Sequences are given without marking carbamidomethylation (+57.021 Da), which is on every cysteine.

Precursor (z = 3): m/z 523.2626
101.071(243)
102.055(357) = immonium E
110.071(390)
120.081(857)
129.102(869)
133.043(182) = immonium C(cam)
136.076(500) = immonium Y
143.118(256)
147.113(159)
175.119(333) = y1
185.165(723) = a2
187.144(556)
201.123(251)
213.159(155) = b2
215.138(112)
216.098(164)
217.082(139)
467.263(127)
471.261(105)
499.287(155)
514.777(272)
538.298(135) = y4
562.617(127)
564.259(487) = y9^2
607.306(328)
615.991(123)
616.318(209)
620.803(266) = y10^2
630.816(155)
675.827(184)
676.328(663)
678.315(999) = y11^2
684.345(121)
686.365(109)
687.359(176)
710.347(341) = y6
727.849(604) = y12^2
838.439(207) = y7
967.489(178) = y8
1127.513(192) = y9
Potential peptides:
  IVDICEKGDSYIR 50%
  IVDLCEKGDSYIR 50%

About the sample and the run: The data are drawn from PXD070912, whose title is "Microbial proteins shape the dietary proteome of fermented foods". Bead-beating lysis in 5% SDS, S-Trap digestion with trypsin, 1 µg peptides on 75 cm PepMap C18 nanoLC, 140 min gradient, Orbitrap Exploris 480 DDA top-15. Sample conditions: material: tempeh; extract: SDS lysate, S-Trap tryptic peptides. Protease: trypsin. The fragmentation method was HCD, and the measurements were made on Orbitrap Exploris 480.